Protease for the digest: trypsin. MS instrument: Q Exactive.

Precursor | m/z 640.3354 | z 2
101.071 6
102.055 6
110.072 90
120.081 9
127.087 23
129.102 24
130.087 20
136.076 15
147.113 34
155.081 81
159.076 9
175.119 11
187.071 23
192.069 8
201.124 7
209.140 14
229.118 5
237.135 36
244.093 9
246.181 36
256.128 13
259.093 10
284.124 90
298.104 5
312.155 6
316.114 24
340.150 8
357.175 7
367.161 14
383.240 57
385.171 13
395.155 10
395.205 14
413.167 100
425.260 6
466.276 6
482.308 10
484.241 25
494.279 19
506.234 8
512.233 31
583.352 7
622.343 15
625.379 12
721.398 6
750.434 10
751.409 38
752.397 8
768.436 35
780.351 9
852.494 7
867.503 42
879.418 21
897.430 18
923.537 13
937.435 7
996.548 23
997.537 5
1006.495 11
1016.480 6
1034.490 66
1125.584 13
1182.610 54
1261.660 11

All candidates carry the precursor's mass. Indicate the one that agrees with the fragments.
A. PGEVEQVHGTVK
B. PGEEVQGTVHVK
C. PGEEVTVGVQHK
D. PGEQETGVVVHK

B.

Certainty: 99%
Peak annotations: 413.167 -> b4, 110.072 -> Imm-H, 284.124 -> b3, 155.081 -> b2, 1034.490 -> b10, 383.240 -> y3, 1182.610 -> y11, 867.503 -> y8, 751.409 -> y7-NH3, 246.181 -> y2, 237.135 -> int VH, 768.436 -> y7, 147.113 -> y1, 512.233 -> b5, 484.241 -> a5, 129.102 -> y1-H2O, 316.114 -> int GEE, 187.071 -> int GE, 127.087 -> a2, 996.548 -> y9, 879.418 -> b9-H2O, 130.087 -> y1-NH3, 897.430 -> b9, 209.140 -> int VH-CO, 395.205 -> int GTVH, 1125.584 -> y10, 256.128 -> a3, 385.171 -> a4, 1006.495 -> a10, 259.093 -> int EE, 482.308 -> y4, 395.155 -> b4-H2O, 780.351 -> b8-H2O, 159.076 -> int GT, 201.124 -> int TV, 357.175 -> int EVQ, 583.352 -> y5, 102.055 -> Imm-E, 101.071 -> Imm-Q, 1016.480 -> b10-H2O, 229.118 -> int EV, 298.104 -> int GEE-H2O